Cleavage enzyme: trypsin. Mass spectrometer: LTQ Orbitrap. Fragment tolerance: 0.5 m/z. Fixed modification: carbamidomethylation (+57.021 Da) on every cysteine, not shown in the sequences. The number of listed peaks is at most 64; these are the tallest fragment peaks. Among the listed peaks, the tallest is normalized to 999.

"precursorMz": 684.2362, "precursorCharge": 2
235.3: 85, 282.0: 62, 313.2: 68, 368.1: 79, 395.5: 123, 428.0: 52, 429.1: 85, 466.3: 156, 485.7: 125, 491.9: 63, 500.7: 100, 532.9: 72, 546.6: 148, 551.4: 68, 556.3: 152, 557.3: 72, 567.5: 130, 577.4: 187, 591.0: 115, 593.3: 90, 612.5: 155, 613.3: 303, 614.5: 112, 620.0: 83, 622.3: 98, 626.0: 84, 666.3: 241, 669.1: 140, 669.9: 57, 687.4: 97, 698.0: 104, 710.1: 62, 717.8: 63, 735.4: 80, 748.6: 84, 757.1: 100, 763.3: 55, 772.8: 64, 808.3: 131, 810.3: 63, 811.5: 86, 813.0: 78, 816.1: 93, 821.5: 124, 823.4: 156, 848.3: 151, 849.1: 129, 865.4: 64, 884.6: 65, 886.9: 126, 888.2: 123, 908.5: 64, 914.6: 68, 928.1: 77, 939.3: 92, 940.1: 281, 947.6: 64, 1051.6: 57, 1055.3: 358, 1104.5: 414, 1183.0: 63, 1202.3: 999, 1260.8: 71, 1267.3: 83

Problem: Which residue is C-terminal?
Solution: Phenylalanine, i.e. F.

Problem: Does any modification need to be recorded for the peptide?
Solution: Yes, the peptide carries phosphorylation on S1.

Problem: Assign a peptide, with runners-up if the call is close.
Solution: S[Phospho]GGLADDDEDFF (99%)

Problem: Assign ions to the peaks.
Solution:
m/z 282.0: b3
m/z 313.2: y2
m/z 368.1: b5-H3PO4
m/z 428.0: y3
m/z 466.3: b5
m/z 940.1: b9
m/z 1055.3: b10
m/z 1104.5: b11-H3PO4
m/z 1202.3: b11

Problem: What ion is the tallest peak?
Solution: The peak at m/z 1202.3 is the ion b11, which here means the first 11 residues (SGGLADDDEDF), charge 1+.

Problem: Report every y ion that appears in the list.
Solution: y2 and y3.